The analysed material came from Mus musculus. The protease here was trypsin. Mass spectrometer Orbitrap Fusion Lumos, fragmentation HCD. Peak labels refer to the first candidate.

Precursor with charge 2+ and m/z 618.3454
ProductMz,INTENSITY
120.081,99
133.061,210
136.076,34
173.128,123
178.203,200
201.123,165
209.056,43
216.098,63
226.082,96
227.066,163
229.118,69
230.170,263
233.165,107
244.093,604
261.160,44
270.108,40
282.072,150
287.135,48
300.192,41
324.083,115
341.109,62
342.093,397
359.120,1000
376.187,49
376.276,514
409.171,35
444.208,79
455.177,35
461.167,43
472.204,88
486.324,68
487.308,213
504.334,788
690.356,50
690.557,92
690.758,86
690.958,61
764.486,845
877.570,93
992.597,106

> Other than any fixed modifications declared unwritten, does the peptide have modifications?
Yes. On the peptide: a TMT 6/10/11-plex tag on K8.

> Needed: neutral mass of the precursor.
The expression (m/z − 1.00728) × 2 evaluates to 1234.676 Da.

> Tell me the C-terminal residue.
Residue: lysine (K).

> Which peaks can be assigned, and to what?
Imm-F = 120.081 | internal DI-CO = 201.123 | a2 = 216.098 | b2-H2O = 226.082 | b2-NH3 = 227.066 | internal DI = 229.118 | intact tag = 230.170 | internal IF-CO = 233.165 | b2 = 244.093 | internal IF = 261.160 | b3-H2O = 341.109 | b3-NH3 = 342.093 | b3 = 359.120 | internal DIF = 376.187 | y1 = 376.276 | a4 = 444.208 | b4-NH3 = 455.177 | b4 = 472.204 | y2-H2O = 486.324 | y2-NH3 = 487.308 | y2 = 504.334 | y4 = 764.486 | y5 = 877.570 | y6 = 992.597

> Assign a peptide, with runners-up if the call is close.
1. DQDIFIQK[TMT6plex]	very high

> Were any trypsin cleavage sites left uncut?
No.